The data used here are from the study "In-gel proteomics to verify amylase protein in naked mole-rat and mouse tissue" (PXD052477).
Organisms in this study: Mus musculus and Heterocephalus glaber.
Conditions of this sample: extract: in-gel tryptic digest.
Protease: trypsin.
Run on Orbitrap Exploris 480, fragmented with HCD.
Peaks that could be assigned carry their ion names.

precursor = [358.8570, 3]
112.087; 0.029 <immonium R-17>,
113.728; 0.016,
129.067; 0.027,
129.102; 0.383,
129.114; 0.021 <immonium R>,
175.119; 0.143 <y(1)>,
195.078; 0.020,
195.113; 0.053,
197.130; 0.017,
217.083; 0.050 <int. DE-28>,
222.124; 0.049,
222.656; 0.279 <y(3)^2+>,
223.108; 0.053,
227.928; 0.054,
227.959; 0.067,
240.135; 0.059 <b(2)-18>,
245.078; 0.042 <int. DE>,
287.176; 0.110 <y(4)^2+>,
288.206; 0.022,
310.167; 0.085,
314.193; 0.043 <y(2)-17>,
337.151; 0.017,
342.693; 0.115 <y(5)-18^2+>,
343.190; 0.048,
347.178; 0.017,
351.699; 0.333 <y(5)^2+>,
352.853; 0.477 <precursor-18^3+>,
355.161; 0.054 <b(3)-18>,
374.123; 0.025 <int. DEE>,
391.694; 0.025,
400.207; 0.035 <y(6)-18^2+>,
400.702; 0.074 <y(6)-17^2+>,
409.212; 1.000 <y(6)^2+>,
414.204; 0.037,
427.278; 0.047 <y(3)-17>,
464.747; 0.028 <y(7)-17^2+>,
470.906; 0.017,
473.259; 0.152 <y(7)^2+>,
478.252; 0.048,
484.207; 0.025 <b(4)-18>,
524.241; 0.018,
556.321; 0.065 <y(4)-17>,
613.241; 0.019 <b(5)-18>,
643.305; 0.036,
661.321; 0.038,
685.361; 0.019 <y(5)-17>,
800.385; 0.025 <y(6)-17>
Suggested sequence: EKDEELRR, near certain, 99%
Calculated monoisotopic mass: 1073.5465 Da
Error: +2.4 ppm
Share of listed intensity explained: 74%
Bonds covered: 6 of 7
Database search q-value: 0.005